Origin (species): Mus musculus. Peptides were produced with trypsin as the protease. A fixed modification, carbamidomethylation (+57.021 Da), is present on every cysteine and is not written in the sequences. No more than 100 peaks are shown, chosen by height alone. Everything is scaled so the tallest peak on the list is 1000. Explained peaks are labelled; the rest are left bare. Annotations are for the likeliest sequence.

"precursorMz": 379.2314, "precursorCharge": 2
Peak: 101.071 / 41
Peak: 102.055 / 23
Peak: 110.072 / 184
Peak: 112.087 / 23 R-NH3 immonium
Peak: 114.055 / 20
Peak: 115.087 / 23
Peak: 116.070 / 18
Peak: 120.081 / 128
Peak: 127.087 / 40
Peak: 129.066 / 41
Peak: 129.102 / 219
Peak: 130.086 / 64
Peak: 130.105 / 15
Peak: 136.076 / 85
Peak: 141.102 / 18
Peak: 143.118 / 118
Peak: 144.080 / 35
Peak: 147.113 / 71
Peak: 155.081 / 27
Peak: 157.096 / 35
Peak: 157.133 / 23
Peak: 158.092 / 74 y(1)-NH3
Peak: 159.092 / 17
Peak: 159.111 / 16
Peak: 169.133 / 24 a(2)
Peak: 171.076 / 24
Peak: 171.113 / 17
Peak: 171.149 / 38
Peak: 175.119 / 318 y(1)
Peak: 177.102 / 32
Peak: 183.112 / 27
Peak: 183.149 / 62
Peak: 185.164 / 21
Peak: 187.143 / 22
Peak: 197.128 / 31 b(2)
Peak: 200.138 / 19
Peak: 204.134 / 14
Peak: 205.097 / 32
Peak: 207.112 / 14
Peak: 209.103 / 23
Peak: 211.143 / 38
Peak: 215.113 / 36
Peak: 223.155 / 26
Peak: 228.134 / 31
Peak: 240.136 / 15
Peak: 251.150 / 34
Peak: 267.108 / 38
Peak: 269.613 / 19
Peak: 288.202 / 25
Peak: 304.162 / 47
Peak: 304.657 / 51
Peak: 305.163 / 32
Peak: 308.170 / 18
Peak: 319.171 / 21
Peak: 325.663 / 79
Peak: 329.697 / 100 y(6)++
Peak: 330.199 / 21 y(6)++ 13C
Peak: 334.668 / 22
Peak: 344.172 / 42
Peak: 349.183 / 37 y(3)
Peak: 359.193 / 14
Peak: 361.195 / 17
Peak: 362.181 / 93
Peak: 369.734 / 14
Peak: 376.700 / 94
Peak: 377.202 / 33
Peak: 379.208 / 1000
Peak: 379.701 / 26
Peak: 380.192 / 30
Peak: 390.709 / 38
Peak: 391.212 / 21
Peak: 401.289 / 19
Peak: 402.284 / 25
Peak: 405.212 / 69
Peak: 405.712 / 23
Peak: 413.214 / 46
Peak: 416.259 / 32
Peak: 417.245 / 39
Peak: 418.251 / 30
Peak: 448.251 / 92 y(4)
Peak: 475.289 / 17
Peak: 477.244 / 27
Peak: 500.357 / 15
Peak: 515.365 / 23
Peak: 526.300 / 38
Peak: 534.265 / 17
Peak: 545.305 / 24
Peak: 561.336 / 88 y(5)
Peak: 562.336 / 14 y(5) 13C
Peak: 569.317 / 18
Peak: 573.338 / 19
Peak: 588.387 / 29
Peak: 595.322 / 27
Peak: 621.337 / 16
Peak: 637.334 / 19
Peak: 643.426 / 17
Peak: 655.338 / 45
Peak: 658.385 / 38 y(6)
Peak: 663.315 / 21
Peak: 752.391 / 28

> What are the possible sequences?
VPLVSSR
Estimated confidence: 0.98
Likely co-fragmented peptide: AGVVGPELHEK, 3+, precursor 379.21. Ions: b(2) (129.066), y(1) (147.113), b(3) (228.134), y(3) (413.214), y(4) (526.300), y(5) (655.338), y(6) (752.391)